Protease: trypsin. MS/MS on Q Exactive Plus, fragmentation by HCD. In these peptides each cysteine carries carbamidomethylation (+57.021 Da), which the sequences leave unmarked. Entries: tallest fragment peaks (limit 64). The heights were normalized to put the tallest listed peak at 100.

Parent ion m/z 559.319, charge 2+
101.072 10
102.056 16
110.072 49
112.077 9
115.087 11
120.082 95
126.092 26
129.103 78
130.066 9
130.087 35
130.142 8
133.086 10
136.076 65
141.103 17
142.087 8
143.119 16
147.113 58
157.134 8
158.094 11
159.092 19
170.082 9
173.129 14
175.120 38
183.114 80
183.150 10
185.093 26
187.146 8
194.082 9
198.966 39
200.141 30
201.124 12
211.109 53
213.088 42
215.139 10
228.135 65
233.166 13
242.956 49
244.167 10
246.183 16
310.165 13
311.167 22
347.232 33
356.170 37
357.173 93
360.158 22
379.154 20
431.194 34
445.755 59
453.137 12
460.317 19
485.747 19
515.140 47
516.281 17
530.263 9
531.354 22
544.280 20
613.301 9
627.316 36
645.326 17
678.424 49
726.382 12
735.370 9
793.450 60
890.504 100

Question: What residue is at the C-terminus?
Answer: K, lysine.

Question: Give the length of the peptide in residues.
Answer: Residue count: 10.

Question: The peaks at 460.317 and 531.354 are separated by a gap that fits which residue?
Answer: Gap of 71.037 observed, consistent with residue mass 71.037 for alanine (A).

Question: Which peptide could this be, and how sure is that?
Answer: LNPDFALTVK (prob. 0.99)

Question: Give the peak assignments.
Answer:
  890.50 y8+
  120.08 F immonium
  129.10 y1-H2O+
  228.14 b2+
  793.45 y7+
  445.76 y8++
  147.11 y1+
  211.11 b2-NH3+
  678.42 y6+
  130.09 y1-NH3+
  431.19 int(PDFA)
  347.23 y3+
  200.14 a2+
  360.16 int(PDF)
  531.35 y5+
  544.28 int(PDFAL)
  460.32 y4+
  645.33 int(PDFALT)
  246.18 y2+

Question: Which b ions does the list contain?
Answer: b2.

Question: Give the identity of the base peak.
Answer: That peak, m/z 890.504, is y8+: the last 8 residues (PDFALTVK), charge 1+.

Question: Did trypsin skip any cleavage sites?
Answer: None were missed.

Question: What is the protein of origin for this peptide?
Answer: Rhodanese-like domain-containing protein 9 chloroplastic (ZEAMMB73_Zm00001d019899, A0A1D6I0S8), residues 215 to 224 (other genes whose proteins hold it: 2).